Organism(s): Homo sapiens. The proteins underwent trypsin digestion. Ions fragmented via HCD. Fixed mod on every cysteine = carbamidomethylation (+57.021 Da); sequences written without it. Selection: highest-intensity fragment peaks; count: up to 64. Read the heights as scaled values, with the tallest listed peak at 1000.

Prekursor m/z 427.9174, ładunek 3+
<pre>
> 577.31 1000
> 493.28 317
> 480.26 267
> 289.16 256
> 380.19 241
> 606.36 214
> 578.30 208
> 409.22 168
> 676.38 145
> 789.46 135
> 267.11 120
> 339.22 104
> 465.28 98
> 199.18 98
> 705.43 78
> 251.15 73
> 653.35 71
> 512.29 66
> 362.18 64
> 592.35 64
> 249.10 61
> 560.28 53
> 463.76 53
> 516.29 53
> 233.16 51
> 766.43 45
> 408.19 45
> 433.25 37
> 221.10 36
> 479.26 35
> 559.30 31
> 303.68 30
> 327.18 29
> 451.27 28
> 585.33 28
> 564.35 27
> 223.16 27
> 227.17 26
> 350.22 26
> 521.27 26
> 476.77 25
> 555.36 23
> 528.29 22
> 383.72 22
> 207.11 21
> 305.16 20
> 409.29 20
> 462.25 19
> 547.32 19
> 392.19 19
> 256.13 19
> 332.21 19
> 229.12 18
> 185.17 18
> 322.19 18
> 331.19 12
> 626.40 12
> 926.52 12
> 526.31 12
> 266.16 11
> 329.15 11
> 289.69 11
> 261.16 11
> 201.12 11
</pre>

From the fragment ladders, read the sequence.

Precursor m/z 427.9174 at 3+ works out to 1280.730 Da neutral mass.

Take water plus a proton (19.018) as the start and read the y series from the C-terminus:
y2 322.19: +303.17 = a gap (could be F + R, in either order)
y3 409.22: +87.03 = S
y4 480.26: +71.04 = A
y5 577.31: +97.05 = P
y6 676.38: +99.07 = V
y7 789.46: +113.08 = L/I
y8 926.52: +137.06 = H
Step from the final y ion to the whole peptide (MH+): 355.22 = residues not identified by this step

With a proton (1.007) as the starting point, the b ladder from the N-terminus reads:
b2 227.17: +226.16 = a mass that would fit L/I + L/I
b4 493.28: +266.11 = a gap (could be E + H, in either order)
b5 606.36: +113.08 = L/I
b6 705.43: +99.07 = V

Given the precursor mass, the b ion at 227.17 and the y ion at 926.52 break bonds that are 129.05 apart: a mass that would fit E

The steps fix <gap 226.16><gap 129.05>HLVPAS<gap 303.17>, where a mass stands for residues that they leave open. Mass does not tell L from I, so L stands for either.

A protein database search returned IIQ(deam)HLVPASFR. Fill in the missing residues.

Gap 226.16 -> II (226.168)
Gap 129.05 -> Q(deam) (129.043)
Gap 303.17 -> FR (303.170)
Its calculated mass is 1280.724 Da, and the precursor gives 1280.730.

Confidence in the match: 99%
Ions assigned: y2 = 322.19, y3 = 409.22, y4 = 480.26, y5 = 577.31, y5^2+ = 289.16, y6 = 676.38, y7 = 789.46, y8 = 926.52, y8^2+ = 463.76, y9^2+ = 528.29, b2 = 227.17, b4 = 493.28, b5 = 606.36, b5^2+ = 303.68, b6 = 705.43, y2-17 = 305.16, y3-17 = 392.19, y4-18 = 462.25, y5-18 = 559.30, y5-17 = 560.28, a2 = 199.18, a4 = 465.28, internal HL-28 = 223.16, internal HL = 251.15, internal PAS = 256.13, internal Q(deam)H = 267.11, internal HLV = 350.22, internal IQ(deam)H = 380.19, internal Q(deam)HLV = 479.26